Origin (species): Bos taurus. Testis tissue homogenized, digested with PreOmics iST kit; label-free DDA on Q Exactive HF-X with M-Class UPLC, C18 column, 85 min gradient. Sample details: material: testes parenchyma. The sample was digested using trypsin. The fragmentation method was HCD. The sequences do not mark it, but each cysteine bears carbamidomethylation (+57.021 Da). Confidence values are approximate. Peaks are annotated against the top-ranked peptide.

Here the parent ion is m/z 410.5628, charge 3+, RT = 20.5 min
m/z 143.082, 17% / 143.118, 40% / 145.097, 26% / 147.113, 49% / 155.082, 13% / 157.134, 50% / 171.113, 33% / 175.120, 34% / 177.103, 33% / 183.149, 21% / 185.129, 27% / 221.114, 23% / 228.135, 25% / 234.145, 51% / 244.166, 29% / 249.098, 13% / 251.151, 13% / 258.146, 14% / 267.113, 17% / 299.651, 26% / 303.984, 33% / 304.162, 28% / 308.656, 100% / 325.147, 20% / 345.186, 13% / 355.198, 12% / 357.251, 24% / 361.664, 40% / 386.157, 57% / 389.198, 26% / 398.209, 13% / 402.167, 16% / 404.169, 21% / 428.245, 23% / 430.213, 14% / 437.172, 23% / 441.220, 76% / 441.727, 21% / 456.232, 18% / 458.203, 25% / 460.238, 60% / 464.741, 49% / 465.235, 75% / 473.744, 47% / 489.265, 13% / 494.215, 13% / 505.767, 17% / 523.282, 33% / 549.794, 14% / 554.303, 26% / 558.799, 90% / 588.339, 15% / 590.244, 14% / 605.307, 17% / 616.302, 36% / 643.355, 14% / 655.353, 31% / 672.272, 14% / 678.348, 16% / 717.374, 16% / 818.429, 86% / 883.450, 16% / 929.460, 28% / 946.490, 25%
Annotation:
- y10++, 558.799
- y7, 818.429
- y8-NH3++, 465.235
- y4, 460.238
- y2, 234.145
- a2, 157.134
- y8-H2O++, 464.741
- y1, 147.113
- y8++, 473.744
- y9++, 523.282
- y8-NH3, 929.460
- b2, 185.129
- y8, 946.490
- y6, 717.374
- y5, 588.339
- y10-H2O++, 549.794
- int. EKP, 355.198
Ranked matches:
1. IAVQTEKPESK [very high]
Explained intensity: 38% | Backbone bonds with an ion: 9 of 10 | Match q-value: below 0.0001 | Protein: Inactive tyrosine-protein kinase PEAK1 (PEAK1, E1B8H0) | Position in protein: 428-438 | Order not fixed by the main ion series: P8-E9